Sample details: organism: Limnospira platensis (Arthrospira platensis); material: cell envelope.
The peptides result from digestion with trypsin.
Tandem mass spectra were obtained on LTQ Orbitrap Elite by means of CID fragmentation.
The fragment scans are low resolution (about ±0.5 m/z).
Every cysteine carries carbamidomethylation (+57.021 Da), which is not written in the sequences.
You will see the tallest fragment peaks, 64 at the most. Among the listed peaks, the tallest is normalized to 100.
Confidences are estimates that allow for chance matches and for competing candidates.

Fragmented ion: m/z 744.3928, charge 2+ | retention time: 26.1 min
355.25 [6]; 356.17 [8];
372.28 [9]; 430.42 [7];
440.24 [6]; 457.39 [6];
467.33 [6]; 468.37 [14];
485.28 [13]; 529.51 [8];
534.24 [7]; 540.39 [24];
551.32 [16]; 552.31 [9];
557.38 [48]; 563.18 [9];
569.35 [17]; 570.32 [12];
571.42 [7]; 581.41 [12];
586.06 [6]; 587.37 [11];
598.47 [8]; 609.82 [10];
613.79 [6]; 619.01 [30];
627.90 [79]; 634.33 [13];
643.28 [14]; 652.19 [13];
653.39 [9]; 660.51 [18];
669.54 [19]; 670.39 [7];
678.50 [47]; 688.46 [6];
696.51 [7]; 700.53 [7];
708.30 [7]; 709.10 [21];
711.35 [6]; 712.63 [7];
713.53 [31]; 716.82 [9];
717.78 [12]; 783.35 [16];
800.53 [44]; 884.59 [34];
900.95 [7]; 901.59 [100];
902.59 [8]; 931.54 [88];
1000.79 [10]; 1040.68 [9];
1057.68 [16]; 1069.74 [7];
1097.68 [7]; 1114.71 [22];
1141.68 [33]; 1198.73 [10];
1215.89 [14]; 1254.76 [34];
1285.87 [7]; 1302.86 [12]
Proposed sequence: GQSTGGVTSRPIITN (99%)
Modified residues: none
Theoretical neutral mass: 1486.7740 Da
Precursor error: -2.0 ppm
Cleavages seen: 12 of 14
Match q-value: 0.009
Observed mass: 1486.771 Da
Specificity: one end was not made by the enzyme
Order not shown by the fragments: G1-Q2, P11-I12
Fragment annotation:
y8	901.59
b10	931.54
b13^2	627.90
y5	557.38
b14^2	678.50
y7	800.53
b13	1254.76
y8-NH3	884.59
b12	1141.68
y6	713.53
y5-NH3	540.39
y11	1114.71
b7-H2O	569.35
y10	1057.68
y12	1215.89
y13^2	652.19
y13	1302.86
b7	587.37
y12-NH3	1198.73
y9	1000.79
y10-NH3	1040.68
y10^2	529.51
y8+i	902.59
b4-H2O	356.17
y13-NH3	1285.87
y6-NH3	696.51
y11-NH3	1097.68
b8	688.46